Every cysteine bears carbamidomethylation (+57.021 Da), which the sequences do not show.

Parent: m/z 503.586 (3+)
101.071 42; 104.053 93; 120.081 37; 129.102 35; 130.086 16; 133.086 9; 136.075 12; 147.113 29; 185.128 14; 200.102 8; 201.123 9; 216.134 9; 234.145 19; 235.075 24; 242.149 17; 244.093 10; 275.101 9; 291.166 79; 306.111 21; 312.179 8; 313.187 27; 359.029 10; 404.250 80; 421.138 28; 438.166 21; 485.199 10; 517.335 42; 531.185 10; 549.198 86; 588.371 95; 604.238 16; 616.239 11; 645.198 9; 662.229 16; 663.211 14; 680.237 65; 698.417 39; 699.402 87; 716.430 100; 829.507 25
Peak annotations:
147.11 y1
234.15 y2
291.17 y3
404.25 y4
517.34 y5
588.37 y6
716.43 y7
829.51 y8
235.08 b2
306.11 b3
421.14 b4
549.20 b5
680.24 b6
129.10 y1-H2O
130.09 y1-NH3
216.13 y2-H2O
698.42 y7-H2O
699.40 y7-NH3
485.20 b5-CH4SO
531.19 b5-H2O
616.24 b6-CH4SO
662.23 b6-H2O
663.21 b6-NH3
185.13 internal AL
200.10 internal QA
242.15 internal LQ
244.09 internal DQ
313.19 internal LQA
101.07 immonium Q
104.05 immonium M
Best hit: M[Oxidation]SADQMLQALLGSK
Estimated confidence: very high, 99%
Calculated mass: 1507.7375 Da; Matched intensity: 89%; Source protein: Troponin I type 2a (Skeletal, fast), tandem duplicate 1 isoform X1 (tnni2a.1, A0AC58IV62); Residues: 113-126; Organism: Danio rerio; Observed mass: 1507.736 Da; Residues the ladder does not order: M1-S2

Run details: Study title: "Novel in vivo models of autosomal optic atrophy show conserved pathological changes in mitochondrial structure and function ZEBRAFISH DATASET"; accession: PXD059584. Species sampled: Danio rerio. Conditions of this sample: material: larval heads. Protein cleavage by trypsin. Note that the instrument was Q Exactive. Note that fragments of known charge are reported as if singly charged.